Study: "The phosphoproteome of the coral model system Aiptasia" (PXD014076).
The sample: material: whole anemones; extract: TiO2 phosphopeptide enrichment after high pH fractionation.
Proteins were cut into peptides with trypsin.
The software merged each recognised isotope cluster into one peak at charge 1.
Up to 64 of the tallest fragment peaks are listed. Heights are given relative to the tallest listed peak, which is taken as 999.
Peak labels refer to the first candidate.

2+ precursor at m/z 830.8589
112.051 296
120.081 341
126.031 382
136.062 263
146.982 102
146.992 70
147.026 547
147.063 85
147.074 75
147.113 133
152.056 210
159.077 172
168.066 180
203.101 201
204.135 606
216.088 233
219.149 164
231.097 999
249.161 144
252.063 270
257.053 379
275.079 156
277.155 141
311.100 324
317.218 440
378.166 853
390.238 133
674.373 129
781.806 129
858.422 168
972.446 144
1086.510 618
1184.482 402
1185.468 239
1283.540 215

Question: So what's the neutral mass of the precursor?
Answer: The calculation (m/z − 1.00728) × 2 returns 1659.703 Da.

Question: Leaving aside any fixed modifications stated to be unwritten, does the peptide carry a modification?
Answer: Yes. Mods: phosphorylation on S7.

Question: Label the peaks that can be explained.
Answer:
mz,ion
120.081,imm. F
147.113,y1
203.101,a2
204.135,y2
231.097,b2
317.218,y3
378.166,b3
674.373,y6
858.422,y8-98
1086.510,y10-98
1184.482,y10
1283.540,y11

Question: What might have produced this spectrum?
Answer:
1. TEFVNNS[Phospho]DDEILGK: 0.99

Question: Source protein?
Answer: DH domain-containing protein (A0A913X838), residues 49 to 62.

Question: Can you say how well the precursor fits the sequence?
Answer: Error in ppm: +0.2 (calculated m/z 830.8587).

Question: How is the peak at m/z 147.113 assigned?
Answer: Ion: y1. m/z: 147.113. Corresponds to the last residue (K), charge 1+.